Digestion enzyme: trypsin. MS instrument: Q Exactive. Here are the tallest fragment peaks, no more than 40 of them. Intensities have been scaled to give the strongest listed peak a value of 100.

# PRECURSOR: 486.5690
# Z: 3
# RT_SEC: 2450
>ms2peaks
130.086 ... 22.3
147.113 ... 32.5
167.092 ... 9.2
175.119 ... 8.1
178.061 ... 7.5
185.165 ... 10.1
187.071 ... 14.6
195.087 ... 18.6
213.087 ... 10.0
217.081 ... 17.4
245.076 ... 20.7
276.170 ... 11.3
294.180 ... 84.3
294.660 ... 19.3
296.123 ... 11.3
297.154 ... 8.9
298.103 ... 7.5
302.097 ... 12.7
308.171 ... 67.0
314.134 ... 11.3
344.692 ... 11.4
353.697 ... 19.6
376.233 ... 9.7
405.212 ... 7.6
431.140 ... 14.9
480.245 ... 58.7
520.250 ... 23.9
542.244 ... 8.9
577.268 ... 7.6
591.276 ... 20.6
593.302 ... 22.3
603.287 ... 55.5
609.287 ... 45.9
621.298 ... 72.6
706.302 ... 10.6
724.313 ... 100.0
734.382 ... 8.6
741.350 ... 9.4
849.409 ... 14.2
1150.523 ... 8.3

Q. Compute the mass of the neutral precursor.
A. (m/z − 1.00728) × 3 = 1456.685 Da.

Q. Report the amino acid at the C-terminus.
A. Lysine, i.e. K.

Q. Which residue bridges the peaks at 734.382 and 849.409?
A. A difference of 115.027 is observed; it matches asparagine (N) with deamidation, residue mass 115.027.

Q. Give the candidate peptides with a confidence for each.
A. LGHPDTLN[Deamidated]Q[Deamidated]GEFK 0.99

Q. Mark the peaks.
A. y1-NH3 at 130.086, y1 at 147.113, GH-CO internal at 167.092, Q[Deamidated]G internal at 187.071, GH internal at 195.087, PD internal at 213.087, DT internal at 217.081, N[Deamidated]Q[Deamidated] internal at 245.076, y2-H2O at 276.170, y2 at 294.180, PDT-H2O internal at 296.123, N[Deamidated]Q[Deamidated]G internal at 302.097, b3 at 308.171, PDT internal at 314.134, y3-H2O at 405.212, N[Deamidated]Q[Deamidated]GE internal at 431.140, y4 at 480.245, b5 at 520.250, PDTLN[Deamidated] internal at 542.244, y5-H2O at 591.276, a6 at 593.302, b6-H2O at 603.287, y5 at 609.287, b6 at 621.298, y6-H2O at 706.302, y6 at 724.313, b7 at 734.382, b8 at 849.409, y10 at 1150.523

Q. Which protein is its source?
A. Protein S100-A9 (S100A9, P06702), residues 26 to 38.

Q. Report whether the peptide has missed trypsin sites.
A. The peptide contains none.

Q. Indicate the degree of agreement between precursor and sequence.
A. The calculated m/z is 486.5684, so the error is +1.2 ppm.